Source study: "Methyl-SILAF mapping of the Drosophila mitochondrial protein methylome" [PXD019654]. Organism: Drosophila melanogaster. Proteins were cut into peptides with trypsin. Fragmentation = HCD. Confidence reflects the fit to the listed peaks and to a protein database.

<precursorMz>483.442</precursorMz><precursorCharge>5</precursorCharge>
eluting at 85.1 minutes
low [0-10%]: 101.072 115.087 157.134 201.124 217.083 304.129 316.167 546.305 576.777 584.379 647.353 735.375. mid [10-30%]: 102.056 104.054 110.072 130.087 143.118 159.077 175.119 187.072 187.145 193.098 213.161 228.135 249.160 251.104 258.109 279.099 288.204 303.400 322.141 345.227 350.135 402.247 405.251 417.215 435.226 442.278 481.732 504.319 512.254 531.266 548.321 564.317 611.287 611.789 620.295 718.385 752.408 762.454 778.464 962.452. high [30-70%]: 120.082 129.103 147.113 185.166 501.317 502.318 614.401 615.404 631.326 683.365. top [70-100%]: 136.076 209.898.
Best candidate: FRLEHPGGEESLVDEAGRDATK
Probability: 0.90
PTMs: none; Formula: C102H161N31O37; Monoisotopic mass: 2412.1670 Da; Intensity explained: 31%; Bonds covered: 10 of 21; Stretches of unproven order: F1-E4, P6-E9, D14-E15, G17-T21
Explained peaks: 102.056 [Imm-E], 110.072 [Imm-H], 120.082 [Imm-F], 129.103 [y1-H2O+], 130.087 [y1-NH3+], 147.113 [y1+], 258.109 [int. EAG], 481.732 [y9++], 512.254 [b9++], 531.266 [y10++], 546.305 [b4+], 576.777 [b10++], 611.287 [b11-H2O++], 611.789 [b11-H2O++ M+1], 620.295 [b11++], 631.326 [y12++], 647.353 [y6+], 683.365 [b5+], 718.385 [y7+], 962.452 [y9+]